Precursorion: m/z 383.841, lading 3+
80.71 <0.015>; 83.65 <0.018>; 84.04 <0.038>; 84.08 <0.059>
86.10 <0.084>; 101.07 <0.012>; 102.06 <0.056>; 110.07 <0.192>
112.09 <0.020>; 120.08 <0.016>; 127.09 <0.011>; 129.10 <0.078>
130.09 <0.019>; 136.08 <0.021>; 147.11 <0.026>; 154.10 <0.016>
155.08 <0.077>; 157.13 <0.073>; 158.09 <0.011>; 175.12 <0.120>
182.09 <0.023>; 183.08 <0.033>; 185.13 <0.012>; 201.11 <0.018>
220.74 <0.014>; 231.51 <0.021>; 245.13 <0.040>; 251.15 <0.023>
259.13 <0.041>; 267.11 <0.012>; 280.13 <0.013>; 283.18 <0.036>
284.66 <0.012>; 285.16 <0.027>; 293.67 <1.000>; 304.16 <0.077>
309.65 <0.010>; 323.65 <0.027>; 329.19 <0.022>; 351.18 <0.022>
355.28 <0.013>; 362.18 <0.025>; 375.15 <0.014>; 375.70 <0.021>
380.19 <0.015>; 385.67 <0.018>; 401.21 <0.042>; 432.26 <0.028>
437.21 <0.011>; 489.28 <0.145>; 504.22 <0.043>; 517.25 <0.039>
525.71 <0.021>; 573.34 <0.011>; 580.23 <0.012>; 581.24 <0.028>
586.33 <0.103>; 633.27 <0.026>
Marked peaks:
175.12 y(1)
304.16 y(2)
401.21 y(3)
201.11 y(3)²⁺
504.22 y(4)
633.27 y(5)
385.67 y(6)²⁺
251.15 b(2)
380.19 b(3)
517.25 b(4)
259.13 b(4)²⁺
323.65 b(5)²⁺
375.15 b(6)²⁺
158.09 y(1)-NH3
362.18 b(3)-H2O
84.04 imm E-H2O
86.10 imm L/I
102.06 imm E
110.07 imm H
112.09 imm R-NH3
Best candidate: HLEHECPER
Posterior probability: 99%
Mods: none
Chemical formula: C47H72N16O16S
Explained intensity: 30%
Protein match: TNF receptor-associated factor 2 (TRAF2, Q12933)
Taxon: Homo sapiens
Neutral mass: 1148.501 Da
Order not shown by the fragments: H1-L2

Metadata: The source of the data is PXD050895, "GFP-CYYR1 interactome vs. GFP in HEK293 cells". The sample originates from Homo sapiens. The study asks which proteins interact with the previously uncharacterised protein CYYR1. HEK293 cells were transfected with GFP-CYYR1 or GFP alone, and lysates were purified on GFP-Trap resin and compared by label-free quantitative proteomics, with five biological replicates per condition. The sample: strain: HEK293; material: cell lysate; extract: GFP-Trap affinity pull-down. Digestion protease: trypsin. Mass spectrometer: Q Exactive HF-X. Fragmentation method: HCD.